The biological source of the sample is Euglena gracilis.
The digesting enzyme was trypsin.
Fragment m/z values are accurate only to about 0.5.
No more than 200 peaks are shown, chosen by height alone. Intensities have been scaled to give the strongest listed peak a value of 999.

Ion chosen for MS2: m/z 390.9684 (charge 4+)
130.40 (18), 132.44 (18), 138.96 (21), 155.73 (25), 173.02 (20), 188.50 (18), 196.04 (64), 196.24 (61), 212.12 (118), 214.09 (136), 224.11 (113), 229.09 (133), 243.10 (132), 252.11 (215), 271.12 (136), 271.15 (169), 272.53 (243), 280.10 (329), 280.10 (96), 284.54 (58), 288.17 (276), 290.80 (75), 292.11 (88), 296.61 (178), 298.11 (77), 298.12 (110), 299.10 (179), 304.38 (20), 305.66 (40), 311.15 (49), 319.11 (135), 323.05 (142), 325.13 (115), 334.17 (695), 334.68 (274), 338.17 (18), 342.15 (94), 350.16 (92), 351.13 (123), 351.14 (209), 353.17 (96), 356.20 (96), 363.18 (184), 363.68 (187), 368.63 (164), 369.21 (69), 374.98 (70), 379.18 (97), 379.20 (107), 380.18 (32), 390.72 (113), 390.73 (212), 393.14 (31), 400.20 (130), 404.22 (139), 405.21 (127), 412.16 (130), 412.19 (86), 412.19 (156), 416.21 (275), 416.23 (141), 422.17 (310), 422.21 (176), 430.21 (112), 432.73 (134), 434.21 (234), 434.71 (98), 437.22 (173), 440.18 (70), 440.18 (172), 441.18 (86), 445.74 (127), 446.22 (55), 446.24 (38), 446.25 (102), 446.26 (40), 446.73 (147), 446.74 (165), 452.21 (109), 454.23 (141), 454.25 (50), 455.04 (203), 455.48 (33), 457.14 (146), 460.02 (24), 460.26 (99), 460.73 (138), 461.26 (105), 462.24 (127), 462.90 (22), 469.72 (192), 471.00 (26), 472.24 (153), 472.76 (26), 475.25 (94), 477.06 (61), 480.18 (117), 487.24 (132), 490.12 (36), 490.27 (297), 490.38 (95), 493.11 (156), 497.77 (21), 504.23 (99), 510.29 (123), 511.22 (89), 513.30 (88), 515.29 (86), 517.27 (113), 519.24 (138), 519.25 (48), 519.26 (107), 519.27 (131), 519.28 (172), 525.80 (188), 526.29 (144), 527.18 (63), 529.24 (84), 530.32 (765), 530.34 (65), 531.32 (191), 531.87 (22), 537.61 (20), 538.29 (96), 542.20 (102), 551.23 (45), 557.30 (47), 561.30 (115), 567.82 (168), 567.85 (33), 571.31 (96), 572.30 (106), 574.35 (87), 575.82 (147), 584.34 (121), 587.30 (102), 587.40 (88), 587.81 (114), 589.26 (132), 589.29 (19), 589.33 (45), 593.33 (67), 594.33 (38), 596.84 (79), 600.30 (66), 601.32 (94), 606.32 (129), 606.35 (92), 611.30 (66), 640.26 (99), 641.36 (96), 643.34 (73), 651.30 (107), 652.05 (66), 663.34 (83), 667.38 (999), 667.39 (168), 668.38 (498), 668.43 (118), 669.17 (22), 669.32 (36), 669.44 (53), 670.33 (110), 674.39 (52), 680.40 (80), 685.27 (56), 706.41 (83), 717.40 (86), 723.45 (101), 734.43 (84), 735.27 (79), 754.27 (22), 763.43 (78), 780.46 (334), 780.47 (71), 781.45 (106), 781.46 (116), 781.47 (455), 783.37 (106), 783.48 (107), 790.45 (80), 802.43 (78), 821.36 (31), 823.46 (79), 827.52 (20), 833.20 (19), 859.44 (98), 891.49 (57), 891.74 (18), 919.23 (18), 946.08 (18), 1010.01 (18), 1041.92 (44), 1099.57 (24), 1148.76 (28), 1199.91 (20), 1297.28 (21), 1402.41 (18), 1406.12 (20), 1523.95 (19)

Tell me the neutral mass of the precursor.
1559.844 Da, which is the difference m/z − 1.00728 multiplied by 4.

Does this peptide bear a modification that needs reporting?
Yes, the peptide bears a diglycine remnant of ubiquitin on K12.

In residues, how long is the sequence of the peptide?
Number of residues: 14.

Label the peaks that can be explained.
m/z 288.17: y2 +IR
m/z 530.32: y3 +K(+114.04)
m/z 667.38: y4 +H
m/z 334.17: y4++
m/z 780.46: y5 +I
m/z 490.27: y7++ +AQ
m/z 525.80: y8++ +A
m/z 561.30: y9++ +A
m/z 596.84: y10++ +A
m/z 298.12: b3 +EAP
m/z 369.21: b4 +A
m/z 440.18: b5 +A
m/z 781.47: b9
m/z 271.15: y2-NH3
m/z 513.30: y3-NH3
m/z 891.49: y6-NH3
m/z 280.10: b3-H2O
m/z 173.02: a2
m/z 412.19: a5
m/z 351.13: b4-H2O or y8+++
m/z 422.17: y11+++ or b5-H2O

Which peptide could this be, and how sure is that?
EAPAAAAAQIHK(+114.04)IR - almost certain